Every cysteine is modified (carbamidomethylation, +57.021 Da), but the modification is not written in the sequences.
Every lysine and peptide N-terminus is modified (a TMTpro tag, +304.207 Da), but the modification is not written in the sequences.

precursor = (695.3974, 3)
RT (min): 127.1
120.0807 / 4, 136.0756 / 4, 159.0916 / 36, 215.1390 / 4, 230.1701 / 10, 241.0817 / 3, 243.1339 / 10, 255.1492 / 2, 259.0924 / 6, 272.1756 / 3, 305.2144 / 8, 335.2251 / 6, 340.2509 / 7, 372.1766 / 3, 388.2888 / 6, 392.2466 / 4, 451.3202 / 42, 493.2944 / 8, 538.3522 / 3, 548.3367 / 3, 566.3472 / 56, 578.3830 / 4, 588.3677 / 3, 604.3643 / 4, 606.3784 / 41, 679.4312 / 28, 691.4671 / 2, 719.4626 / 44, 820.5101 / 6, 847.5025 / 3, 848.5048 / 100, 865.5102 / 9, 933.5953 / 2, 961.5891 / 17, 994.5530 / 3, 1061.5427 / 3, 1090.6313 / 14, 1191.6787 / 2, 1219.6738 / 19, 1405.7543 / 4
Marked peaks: y1 +K 451.3202, y2 +D 566.3472, y3 +L 679.4312, y4 +W 865.5102, y5 +E 994.5530, b1 +S 392.2466, b2 +T 493.2944, b3 +L 606.3784, b4 +L 719.4626, b5 +E 848.5048, b6 +I 961.5891, b7 +E 1090.6313, b8 +E 1219.6738, b9 +W 1405.7543, y2-H2O 548.3367, y4-H2O 847.5025, b3-H2O 588.3677, a3 578.3830, a4 691.4671, a5 820.5101, a6 933.5953, a8 1191.6787, internal TL 215.1390, internal EE-H2O 241.0817, internal LE 243.1339, internal EE 259.0924, internal EIE 372.1766, imm W 159.0916, tag ion 305.2144
Best hit: STLLEIEEWLDK
Posterior probability: 99%
Lower-ranked matches: nothing close
Modifications: only the fixed ones
Chemical formula: C83[13C]14H156N16[15N]4O29
Calculated monoisotopic mass: 2083.1698 Da
Share of listed intensity explained: 90%
Bonds covered: 11 of 11
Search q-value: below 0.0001
Residues whose order the peaks leave open: none

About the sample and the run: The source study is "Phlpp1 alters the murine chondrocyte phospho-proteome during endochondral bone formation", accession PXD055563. This one is from Mus musculus. Experimental condition: material: chondrocytes; extract: total protein (unenriched); fraction: 05. Protease: trypsin. The instrument was Orbitrap Fusion Lumos.